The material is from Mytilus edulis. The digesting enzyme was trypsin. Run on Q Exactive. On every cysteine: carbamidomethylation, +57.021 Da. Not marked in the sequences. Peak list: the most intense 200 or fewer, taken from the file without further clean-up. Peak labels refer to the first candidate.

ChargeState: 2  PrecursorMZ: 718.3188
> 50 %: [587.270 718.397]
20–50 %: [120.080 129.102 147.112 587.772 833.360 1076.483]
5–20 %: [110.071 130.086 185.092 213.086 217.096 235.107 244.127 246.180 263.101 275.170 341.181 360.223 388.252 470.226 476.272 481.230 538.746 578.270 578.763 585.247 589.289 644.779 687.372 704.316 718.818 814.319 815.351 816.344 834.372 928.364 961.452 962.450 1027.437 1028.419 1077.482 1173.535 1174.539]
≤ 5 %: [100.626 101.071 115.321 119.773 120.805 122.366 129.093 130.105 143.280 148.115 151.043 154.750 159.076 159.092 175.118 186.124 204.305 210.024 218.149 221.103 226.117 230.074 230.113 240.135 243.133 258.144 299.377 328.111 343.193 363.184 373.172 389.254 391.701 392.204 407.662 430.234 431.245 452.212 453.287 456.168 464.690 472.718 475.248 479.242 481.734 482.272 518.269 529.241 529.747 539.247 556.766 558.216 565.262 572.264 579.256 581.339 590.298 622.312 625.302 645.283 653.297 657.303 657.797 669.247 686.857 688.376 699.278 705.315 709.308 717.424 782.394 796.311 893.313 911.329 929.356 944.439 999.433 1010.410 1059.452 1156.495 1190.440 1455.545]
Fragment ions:
  147.11 y1
  246.18 y2
  360.22 y3
  475.25 y4
  589.29 y5
  704.32 y6
  833.36 y7
  961.45 y8
  481.23 y8^2
  1076.48 y9
  538.75 y9^2
  1173.54 y10
  587.27 y10^2
  644.78 y11^2
  263.10 b2
  129.10 y1-18
  130.09 y1-17
  343.19 y3-17
  572.26 y5-17
  815.35 y7-18
  472.72 y8-17^2
  1059.45 y9-17
  1156.50 y10-17
  578.27 y10-18^2
  235.11 a2
  709.31 parent-18^2
  185.09 int. DP-28
  213.09 int. DP
  230.07 int. DN
  240.14 int. KE-18
  244.13 int. DK
  258.14 int. KE
  328.11 int. DPD
  341.18 int. PDK
  373.17 int. DKE
  585.25 int. PDKED
  120.08 immonium F
  130.11 y1-18+i
  148.12 y1+i
  481.73 y8^2+i
  539.25 y9^2+i
  587.77 y10^2+i
  645.28 y11^2+i
  705.32 y6+i
  962.45 y8+i
  1077.48 y9+i
  1174.54 y10+i
Assignment: FDPDKEDNDNVK
Reliability: near certain
Also possible: none found
Chemical formula: C60H90N16O25
Precursor error: -2.3 ppm
Explained intensity: 66%
Backbone bonds with an ion: 11 of 11
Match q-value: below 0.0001
Neutral mass: 1434.623 Da
Stretches of unproven order: none